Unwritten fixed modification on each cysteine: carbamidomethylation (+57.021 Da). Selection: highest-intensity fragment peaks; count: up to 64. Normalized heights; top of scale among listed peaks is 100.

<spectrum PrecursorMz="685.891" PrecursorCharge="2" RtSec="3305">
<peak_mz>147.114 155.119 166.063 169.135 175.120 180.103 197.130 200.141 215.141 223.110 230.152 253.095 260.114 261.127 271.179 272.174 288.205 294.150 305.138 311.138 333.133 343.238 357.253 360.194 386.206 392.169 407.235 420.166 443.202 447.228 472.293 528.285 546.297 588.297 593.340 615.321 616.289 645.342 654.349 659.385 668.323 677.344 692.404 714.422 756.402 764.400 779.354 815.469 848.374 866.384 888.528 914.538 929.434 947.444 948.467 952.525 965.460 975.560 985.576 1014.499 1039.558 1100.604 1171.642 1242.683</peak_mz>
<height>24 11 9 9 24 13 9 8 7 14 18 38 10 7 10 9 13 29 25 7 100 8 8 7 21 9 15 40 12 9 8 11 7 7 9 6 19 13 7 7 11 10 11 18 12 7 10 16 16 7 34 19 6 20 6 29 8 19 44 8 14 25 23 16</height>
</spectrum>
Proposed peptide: KAAN[+0.9840]AVTPTVELR
Probability correct: 99%
Molecular formula: C59H103N17O20
Calculated monoisotopic mass: 1369.7565 Da
Share of listed intensity explained: 23%
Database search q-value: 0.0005
Measured neutral mass: 1369.767 Da
Order not fixed by the main ion series: P8-E11
Matched peaks: {"175.120": "y1", "200.141": "b2", "271.179": "b3", "288.205": "y2", "386.206": "b4", "714.422": "y6", "815.469": "y7", "914.538": "y8", "985.576": "y9", "1100.604": "y10", "1171.642": "y11", "1242.683": "y12"}

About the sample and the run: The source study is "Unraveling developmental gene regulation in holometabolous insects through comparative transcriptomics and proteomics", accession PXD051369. The specimen is from Bombyx mori. Sample conditions: material: whole animal; time: egg, freshly laid (white); stage: egg. Enzymatic digestion was performed using trypsin. Fragmentation was carried out by HCD, with Orbitrap Exploris 480 as the instrument.